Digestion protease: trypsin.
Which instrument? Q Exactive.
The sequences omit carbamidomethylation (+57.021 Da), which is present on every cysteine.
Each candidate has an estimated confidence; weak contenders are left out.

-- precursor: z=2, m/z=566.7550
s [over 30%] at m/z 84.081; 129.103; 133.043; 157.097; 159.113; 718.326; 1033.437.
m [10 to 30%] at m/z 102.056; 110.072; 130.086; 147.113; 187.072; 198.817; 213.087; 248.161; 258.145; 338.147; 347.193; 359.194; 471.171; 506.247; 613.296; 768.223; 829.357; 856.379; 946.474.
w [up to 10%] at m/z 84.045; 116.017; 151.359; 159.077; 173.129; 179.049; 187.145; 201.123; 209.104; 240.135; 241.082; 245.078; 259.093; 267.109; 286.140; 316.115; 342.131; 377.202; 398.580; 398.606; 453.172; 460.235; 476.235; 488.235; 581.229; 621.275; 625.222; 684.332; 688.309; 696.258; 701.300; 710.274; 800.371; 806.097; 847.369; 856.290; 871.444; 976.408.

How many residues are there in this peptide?
Number of residues: 10.

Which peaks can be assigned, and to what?
147.113 y_1; 248.161 y_2; 377.202 y_3; 506.247 y_4; 621.275 y_5; 718.326 y_6; 847.369 y_7; 976.408 y_8; 1033.437 y_9; 157.097 b_2; 286.140 b_3; 130.086 y_1-NH3; 359.194 y_3-H2O; 488.235 y_4-H2O; 701.300 y_6-NH3; 829.357 y_7-H2O; 129.103 a_2; 258.145 a_3; 159.077 internal GE-CO; 187.072 internal GE; 213.087 internal PN[+0.9840]; 241.082 internal EE-H2O; 245.078 internal N[+0.9840]E; 259.093 internal EE; 316.115 internal GEE; 342.131 internal EPN[+0.9840]; 471.171 internal EEPN[+0.9840]; 84.045 imm E-H2O; 84.081 imm K-NH3; 102.056 imm E

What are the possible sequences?
VGEEPN[+0.9840]EETK [very high, 99%]

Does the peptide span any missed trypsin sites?
No, none.

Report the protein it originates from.
Sulfatase-modifying factor enzyme-like domain-containing protein (TPHV1_80003, A0A0B7H1Y9, Treponema phagedenis), residues 134 to 143.

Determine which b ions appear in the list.
b2 and b3.

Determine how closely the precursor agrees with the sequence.
Since the calculated m/z is 566.7539, the error works out to +2.0 ppm.